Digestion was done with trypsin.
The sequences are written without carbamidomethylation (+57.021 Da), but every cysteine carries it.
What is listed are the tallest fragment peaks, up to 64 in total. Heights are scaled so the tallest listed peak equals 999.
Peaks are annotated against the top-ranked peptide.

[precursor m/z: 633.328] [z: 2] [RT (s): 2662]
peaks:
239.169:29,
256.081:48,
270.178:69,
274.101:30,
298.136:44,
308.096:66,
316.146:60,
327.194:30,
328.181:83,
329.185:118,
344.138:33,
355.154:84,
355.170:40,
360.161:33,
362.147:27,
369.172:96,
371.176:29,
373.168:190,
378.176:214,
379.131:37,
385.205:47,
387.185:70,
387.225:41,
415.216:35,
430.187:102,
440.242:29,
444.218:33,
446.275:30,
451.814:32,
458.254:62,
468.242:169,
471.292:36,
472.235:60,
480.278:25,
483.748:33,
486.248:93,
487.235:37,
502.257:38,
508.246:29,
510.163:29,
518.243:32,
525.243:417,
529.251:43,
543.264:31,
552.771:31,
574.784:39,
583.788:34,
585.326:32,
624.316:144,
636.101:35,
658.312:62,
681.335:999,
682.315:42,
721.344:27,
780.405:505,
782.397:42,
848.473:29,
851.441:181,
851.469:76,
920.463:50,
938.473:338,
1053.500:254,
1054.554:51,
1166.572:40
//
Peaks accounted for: 274.101 -> internal DSA, 298.136 -> internal LDS-H2O, 316.146 -> internal LDS, 328.181 -> b3, 373.168 -> internal DSAV, 378.176 -> y3, 387.185 -> internal LDSA, 415.216 -> b4, 468.242 -> b5-H2O, 486.248 -> b5, 518.243 -> y10-H2O++, 525.243 -> y4, 574.784 -> y11-H2O++, 583.788 -> y11++, 585.326 -> b6, 624.316 -> y5, 681.335 -> y6, 780.405 -> y7, 851.441 -> y8, 920.463 -> y9-H2O, 938.473 -> y9, 1053.500 -> y10, 1166.572 -> y11
Best hit: VLDSAVGVFCAK
Certainty: near certain
Also possible: none found
Molecular formula: C56H92N14O17S; Bonds covered: 9 of 11; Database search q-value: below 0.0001; Order not fixed by the main ion series: C10-K12